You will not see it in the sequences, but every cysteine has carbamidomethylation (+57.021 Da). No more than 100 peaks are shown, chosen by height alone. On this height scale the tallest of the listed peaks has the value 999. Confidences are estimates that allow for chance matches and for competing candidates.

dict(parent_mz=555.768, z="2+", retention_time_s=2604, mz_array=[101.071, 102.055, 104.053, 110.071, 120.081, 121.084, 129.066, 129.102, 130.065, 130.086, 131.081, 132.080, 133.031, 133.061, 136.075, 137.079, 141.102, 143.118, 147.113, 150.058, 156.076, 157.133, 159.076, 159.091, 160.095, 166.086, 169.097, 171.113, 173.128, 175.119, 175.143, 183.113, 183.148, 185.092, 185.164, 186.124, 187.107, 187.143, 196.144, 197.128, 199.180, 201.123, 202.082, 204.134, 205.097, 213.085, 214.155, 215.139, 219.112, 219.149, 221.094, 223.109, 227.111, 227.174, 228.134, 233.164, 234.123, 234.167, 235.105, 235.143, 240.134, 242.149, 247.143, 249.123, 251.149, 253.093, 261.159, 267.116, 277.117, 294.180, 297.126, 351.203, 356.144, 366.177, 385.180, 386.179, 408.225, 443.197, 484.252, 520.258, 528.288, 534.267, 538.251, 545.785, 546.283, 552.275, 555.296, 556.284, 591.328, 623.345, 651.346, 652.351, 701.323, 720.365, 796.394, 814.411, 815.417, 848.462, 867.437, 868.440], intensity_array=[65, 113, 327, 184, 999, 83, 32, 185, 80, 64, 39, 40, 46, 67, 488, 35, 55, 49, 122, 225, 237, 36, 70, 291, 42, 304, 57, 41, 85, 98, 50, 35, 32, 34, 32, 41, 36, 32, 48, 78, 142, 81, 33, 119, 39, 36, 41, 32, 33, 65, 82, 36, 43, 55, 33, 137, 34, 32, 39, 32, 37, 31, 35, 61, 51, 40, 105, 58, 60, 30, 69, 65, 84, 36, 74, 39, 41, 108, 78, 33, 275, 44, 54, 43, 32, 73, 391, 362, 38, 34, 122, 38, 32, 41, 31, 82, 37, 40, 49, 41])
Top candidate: IHDSVVYMF
Posterior probability: 99%
Mods: none | Calculated monoisotopic mass: 1109.5216 Da | Share of listed intensity explained: 33% | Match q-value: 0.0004 | Observed mass: 1109.521 Da
Peaks accounted for:
imm. F	120.08
imm. Y	136.08
imm. M	104.05
y1	166.09
imm. H	110.07
b6	651.35
imm. F iso1	121.08
b7	814.41
b5	552.28
y2	297.13
b2	251.15
b5-H2O	534.27
b4^2+	227.11
b6 iso1	652.35
b7 iso1	815.42
b3	366.18
imm. Y iso1	137.08
b7-H2O	796.39

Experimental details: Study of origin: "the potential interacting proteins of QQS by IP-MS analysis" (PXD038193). Taxonomy: Arabidopsis thaliana. Sample details: material: anthers; time: flower stage 12-15; genotype: wild type; extract: anti-FLAG immunoprecipitation. The protein sample was treated with trypsin for digestion. Spectra were recorded on LTQ using HCD fragmentation.